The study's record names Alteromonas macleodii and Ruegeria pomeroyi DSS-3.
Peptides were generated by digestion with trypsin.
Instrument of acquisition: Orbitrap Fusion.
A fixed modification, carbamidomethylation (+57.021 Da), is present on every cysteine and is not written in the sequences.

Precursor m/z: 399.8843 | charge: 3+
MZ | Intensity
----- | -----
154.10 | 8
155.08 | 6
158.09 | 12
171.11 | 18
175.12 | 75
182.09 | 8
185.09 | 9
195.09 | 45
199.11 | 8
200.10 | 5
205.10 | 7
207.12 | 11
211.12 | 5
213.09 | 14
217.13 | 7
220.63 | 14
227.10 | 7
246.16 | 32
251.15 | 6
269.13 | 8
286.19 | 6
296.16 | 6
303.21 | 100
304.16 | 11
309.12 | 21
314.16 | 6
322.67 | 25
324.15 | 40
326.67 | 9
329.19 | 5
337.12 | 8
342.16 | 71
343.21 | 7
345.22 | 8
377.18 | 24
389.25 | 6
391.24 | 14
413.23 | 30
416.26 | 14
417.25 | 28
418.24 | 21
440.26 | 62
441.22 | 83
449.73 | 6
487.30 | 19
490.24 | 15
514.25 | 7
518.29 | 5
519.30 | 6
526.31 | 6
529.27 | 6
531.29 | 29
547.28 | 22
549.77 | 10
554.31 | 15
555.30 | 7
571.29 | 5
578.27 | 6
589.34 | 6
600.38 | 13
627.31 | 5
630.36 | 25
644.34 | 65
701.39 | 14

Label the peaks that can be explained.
[(175.12, "y1+"), (303.21, "y2+"), (418.24, "y3+"), (547.28, "y4+"), (644.34, "y5+"), (322.67, "y5++"), (195.09, "b2+"), (342.16, "b3+"), (441.22, "b4+"), (554.31, "b5+"), (158.09, "y1-NH3+"), (286.19, "y2-NH3+"), (529.27, "y4-H2O+"), (627.31, "y5-NH3+"), (324.15, "b3-H2O+"), (314.16, "a3+"), (413.23, "a4+"), (526.31, "a5+"), (199.11, "internal PE-CO"), (205.10, "internal GF"), (227.10, "internal PE"), (304.16, "internal GFV")]

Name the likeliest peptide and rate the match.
{"HGFVLPEDKR": "99%"}